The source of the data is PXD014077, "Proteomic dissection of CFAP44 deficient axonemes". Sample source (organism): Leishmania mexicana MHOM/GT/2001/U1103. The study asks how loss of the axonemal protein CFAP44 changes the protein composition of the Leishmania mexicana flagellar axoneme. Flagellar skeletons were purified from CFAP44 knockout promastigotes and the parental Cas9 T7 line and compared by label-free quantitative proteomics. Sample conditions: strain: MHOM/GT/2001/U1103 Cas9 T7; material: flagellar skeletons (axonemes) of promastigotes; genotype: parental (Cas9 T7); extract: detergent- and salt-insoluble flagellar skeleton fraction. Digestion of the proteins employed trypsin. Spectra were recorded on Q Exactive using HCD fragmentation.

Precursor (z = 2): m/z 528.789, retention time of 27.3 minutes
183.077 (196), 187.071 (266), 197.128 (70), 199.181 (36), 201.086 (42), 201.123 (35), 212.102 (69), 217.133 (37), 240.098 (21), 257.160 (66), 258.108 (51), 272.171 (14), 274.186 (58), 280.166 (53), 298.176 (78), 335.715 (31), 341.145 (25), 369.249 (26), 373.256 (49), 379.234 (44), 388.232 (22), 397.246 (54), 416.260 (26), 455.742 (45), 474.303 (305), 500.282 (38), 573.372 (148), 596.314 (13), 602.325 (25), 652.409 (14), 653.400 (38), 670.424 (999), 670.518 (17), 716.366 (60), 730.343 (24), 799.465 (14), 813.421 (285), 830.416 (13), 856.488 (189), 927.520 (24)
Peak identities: y2 at 274.19, y3 at 373.26, y4 at 474.30, y5 at 573.37, y6 at 670.42, y6^2+ at 335.72, y7 at 799.47, y8 at 856.49, y9 at 927.52, b2 at 201.09, b3 at 258.11, y2-NH3 at 257.16, y6-H2O at 652.41, y6-NH3 at 653.40, b2-H2O at 183.08, b3-H2O at 240.10, int GE at 187.07, int PV at 197.13, int VT at 201.12, int PVT-H2O at 280.17, int PVT at 298.18, int PVTV at 397.25
Best candidate: EAGEPVTVVR (high, 99%)
Mods: none
Monoisotopic mass: 1055.5611 Da
Share of listed intensity explained: 77%
Backbone bonds with an ion: 8 of 9
Protein match: Saccharopine dehydrogenase NADP binding domain-containing protein (LMXM_28_0380, E9AZJ9)
Precursor neutral mass: 1055.563 Da
Stretches of unproven order: V9-R10
Likely interfering peptide: FPPNGEAVAR/2 at m/z 529.27, with y4 at 416.26, y6 at 602.33, y7 at 716.37, y8 at 813.42